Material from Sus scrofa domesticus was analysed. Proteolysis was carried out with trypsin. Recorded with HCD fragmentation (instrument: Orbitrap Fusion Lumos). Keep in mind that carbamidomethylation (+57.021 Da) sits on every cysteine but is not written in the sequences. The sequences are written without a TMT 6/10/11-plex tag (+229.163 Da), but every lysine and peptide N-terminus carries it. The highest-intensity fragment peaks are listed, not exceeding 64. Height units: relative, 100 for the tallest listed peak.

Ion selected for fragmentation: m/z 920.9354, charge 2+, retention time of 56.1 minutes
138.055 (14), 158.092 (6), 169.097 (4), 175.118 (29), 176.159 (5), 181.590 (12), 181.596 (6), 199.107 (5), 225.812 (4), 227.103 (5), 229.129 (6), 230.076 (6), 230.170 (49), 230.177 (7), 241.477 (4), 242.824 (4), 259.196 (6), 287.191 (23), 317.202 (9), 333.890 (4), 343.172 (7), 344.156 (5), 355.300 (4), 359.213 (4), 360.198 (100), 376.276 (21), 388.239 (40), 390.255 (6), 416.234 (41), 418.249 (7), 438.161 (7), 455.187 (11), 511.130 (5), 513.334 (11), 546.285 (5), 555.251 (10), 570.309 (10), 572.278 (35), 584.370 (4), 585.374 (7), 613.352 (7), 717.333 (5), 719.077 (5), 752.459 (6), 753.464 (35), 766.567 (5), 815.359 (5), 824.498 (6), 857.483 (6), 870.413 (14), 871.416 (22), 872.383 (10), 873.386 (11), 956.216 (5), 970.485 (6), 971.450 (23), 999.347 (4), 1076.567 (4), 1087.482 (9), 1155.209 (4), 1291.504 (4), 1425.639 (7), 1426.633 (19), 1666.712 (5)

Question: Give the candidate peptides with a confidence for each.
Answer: GEPGANDVGGGEPDGGAR
Conf.: confident, 99%
Other contenders: none found

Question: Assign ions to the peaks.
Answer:
158.09 → y(1)-NH3
175.12 → y(1)
199.11 → internal EP-CO
227.10 → internal EP
229.13 → y(2)-NH3
230.08 → internal ND
230.17 → intact tag
259.20 → a(1)
287.19 → b(1)
343.17 → y(4)-NH3
360.20 → y(4)
388.24 → a(2)
416.23 → b(2)
455.19 → internal PGAND
555.25 → y(6)-NH3
570.31 → b(4)
572.28 → y(6)
815.36 → y(9)
870.41 → b(7)
872.38 → y(10)
873.39 → y(10) isotope
971.45 → y(11)
1425.64 → y(16)

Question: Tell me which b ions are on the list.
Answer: b1, b2, b4 and b7.

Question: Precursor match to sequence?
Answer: With a calculated m/z of 920.9348, the error comes to +0.7 ppm.

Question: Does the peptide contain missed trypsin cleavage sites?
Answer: No missed sites.

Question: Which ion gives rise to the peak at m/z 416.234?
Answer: Peak at m/z 416.234, assigned b(2): the first 2 residues (GE), charge 1+.